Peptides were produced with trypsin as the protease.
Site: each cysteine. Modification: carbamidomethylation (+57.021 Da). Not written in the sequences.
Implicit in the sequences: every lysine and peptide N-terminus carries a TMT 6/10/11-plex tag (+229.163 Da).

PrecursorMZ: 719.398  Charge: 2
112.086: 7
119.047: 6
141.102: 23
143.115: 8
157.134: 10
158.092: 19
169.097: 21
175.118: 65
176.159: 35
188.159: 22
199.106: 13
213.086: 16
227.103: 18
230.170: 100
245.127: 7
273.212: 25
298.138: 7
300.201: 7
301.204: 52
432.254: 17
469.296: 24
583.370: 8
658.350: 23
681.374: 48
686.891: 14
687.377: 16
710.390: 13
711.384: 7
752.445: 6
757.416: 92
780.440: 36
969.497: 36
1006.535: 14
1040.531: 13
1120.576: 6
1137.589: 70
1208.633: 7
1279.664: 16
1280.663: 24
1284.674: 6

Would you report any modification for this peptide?
No, nothing to report.

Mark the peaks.
112.09 is Imm-R-NH3 | 141.10 is internal PA-CO | 158.09 is y1-NH3 | 169.10 is internal PA | 175.12 is y1 | 199.11 is internal PE-CO | 213.09 is internal PD | 227.10 is internal PE | 230.17 is whole tag | 245.13 is y2-NH3 | 273.21 is a1 | 298.14 is internal PEA | 301.20 is b1 | 432.25 is y4 | 469.30 is b3 | 658.35 is y6 | 681.37 is b5 | 710.39 is precursor-H2O 2+ | 752.45 is a6 | 757.42 is y7 | 780.44 is b6 | 969.50 is y9 | 1006.54 is b8 | 1040.53 is y10 | 1137.59 is y11

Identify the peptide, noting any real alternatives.
APAPDVPEAVSR (0.99)

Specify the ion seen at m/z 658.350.
m/z 658.350: y6, the last 6 residues (PEAVSR), charge 1+.

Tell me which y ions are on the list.
y1, y4, y6, y7, y9, y10 and y11.